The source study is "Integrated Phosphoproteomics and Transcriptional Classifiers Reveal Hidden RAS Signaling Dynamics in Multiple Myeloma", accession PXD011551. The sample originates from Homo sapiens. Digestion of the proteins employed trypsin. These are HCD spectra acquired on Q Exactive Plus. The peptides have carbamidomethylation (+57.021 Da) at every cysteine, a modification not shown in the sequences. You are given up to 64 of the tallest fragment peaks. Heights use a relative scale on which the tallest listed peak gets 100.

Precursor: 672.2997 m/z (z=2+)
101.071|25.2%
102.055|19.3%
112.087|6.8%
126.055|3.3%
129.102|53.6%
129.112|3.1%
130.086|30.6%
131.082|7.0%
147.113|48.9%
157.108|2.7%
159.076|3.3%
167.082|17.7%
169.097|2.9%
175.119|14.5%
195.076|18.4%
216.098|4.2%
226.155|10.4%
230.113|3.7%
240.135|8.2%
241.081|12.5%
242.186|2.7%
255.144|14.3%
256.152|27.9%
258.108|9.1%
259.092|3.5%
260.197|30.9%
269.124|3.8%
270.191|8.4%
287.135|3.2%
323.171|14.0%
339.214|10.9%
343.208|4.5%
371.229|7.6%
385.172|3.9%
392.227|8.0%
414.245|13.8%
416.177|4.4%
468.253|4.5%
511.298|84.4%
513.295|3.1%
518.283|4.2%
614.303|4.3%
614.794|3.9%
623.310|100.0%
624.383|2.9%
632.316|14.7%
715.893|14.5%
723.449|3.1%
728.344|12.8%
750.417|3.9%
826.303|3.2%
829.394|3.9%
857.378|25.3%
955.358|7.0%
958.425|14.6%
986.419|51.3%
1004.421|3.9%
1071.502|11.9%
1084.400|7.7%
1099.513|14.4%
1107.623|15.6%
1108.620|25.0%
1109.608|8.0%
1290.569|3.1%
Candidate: RIS(ph)EMEEELK 99%
Bond coverage: 5 of 9
Protein match: Protein phosphatase 1 regulatory subunit 12A (PPP1R12A, O14974)
Residues the ladder does not order: R1-I2, S3-E6
Peak labels: immonium E at 102.055, immonium R-17 at 112.087, y1-18 at 129.102, a1 at 129.112, y1-17 at 130.086, y1 at 147.113, internal EE-18 at 241.081, y2-18 at 242.186, internal EE at 259.092, y2 at 260.197, b2 at 270.191, b3-98 at 339.214, y3-18 at 371.229, b4-98 at 468.253, y4 at 518.283, p-98^2 at 623.310, b6-98 at 728.344, b7-98 at 857.378, b7 at 955.358, b8-98 at 986.419, b8 at 1084.400, b9-98 at 1099.513